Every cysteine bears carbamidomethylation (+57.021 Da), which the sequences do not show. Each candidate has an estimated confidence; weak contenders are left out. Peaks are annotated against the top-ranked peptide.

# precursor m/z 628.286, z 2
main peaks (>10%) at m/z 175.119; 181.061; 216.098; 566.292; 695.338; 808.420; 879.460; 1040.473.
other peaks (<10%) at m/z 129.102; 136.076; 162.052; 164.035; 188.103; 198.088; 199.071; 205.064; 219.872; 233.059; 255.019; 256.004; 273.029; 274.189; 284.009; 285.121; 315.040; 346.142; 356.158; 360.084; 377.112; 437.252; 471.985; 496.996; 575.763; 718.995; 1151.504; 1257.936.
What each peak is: 136.076 [Imm-Y]; 175.119 [y1]; 199.071 [b2-H2O]; 274.189 [y2]; 360.084 [b3-NH3]; 377.112 [b3]; 437.252 [y3]; 566.292 [y4]; 575.763 [y9-H2O^2]; 695.338 [y5]; 808.420 [y6]; 879.460 [y7]; 1151.504 [y9-NH3]
Call: SQ[Deamidated]CALEEYVR
Estimated probability: 0.98
Chemical formula: C52H82N14O20S; Matched intensity: 43%; Cleavages seen: 7 of 9; Precursor neutral mass: 1254.557 Da; Order not fixed by the main ion series: S1-C3

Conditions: The sample originates from Homo sapiens. For digestion, trypsin was used. Fragmentation by HCD.